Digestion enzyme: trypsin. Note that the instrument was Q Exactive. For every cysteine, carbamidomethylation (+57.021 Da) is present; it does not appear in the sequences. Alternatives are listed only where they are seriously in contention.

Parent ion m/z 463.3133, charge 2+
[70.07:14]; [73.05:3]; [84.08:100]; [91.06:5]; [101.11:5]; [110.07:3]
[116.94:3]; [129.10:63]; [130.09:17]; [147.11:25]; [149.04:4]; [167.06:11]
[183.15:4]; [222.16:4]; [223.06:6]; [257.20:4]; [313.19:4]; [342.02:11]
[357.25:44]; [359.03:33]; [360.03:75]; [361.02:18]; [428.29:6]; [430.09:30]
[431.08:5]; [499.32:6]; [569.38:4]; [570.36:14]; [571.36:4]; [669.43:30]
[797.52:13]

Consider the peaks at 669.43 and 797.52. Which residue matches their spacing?
The step is 128.09; lysine (K) has residue mass 128.09 and matches it.

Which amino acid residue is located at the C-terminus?
K = lysine.

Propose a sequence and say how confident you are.
#1 KKVAAAPLK - 99%

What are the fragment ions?
84.08 imm(K-NH3)
129.10 y1-H2O
357.25 y3
669.43 y7
147.11 y1
130.09 y1-NH3
570.36 y6
70.07 imm(P)
797.52 y8
428.29 y4
499.32 y5
101.11 a1
257.20 b2
313.19 VAAA internal
569.38 b6

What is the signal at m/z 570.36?
That peak, m/z 570.36, is y6: the last 6 residues (AAAPLK), charge 1+.

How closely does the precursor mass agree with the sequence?
The calculated m/z is 463.3133, so the error is 0.0 ppm.

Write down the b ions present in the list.
b2 and b6.

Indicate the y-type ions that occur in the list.
y1, y3, y4, y5, y6, y7 and y8.